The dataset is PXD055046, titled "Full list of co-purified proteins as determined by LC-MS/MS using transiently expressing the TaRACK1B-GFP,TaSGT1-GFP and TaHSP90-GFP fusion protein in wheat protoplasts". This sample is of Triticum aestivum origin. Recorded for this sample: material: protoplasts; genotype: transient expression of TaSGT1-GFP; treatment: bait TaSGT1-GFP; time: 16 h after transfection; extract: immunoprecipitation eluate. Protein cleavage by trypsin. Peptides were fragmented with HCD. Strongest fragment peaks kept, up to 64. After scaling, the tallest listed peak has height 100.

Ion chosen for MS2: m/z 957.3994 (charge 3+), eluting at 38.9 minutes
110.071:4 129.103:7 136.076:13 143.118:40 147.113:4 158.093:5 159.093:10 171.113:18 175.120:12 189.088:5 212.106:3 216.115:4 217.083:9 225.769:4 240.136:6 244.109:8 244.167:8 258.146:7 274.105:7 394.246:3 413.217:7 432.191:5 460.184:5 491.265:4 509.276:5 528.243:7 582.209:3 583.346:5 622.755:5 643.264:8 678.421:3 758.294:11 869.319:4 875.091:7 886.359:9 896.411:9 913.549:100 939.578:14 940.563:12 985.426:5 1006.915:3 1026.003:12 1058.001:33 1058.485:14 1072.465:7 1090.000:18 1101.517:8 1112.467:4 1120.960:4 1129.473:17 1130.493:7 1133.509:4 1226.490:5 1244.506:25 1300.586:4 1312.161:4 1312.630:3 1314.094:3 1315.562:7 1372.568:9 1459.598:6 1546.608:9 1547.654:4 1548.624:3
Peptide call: AVSEGWLDSSYESSGAN(+0.98)GSVQDDDHEK - 99%
Elemental formula: C118H172N32O52; Precursor mass error: -1.2 ppm; Intensity explained: 47%; Cleavages seen: 17 of 26; Observed mass: 2869.176 Da; Residues whose order the peaks leave open: A1-V2, E4-W6, L7-D8, S9-S13, H25-E26
Annotation:
147.113,y1
413.217,y3
528.243,y4
643.264,y5
758.294,y6
886.359,y7
985.426,y8
1072.465,y9
1129.473,y10
1244.506,y11
622.755,y11 2+
1315.562,y12
1372.568,y13
1459.598,y14
1006.915,y19 2+
1120.960,y21 2+
171.113,b2
258.146,b3
129.103,y1-H2O
869.319,y7-NH3
1112.467,y10-NH3
1226.490,y11-H2O
240.136,b3-H2O
143.118,a2
189.088,internal SE-CO
216.115,internal GW-CO
217.083,internal SE
244.109,internal GW
274.105,internal SEG
460.184,internal SEGW
110.071,imm(H)
136.076,imm(Y)
159.093,imm(W)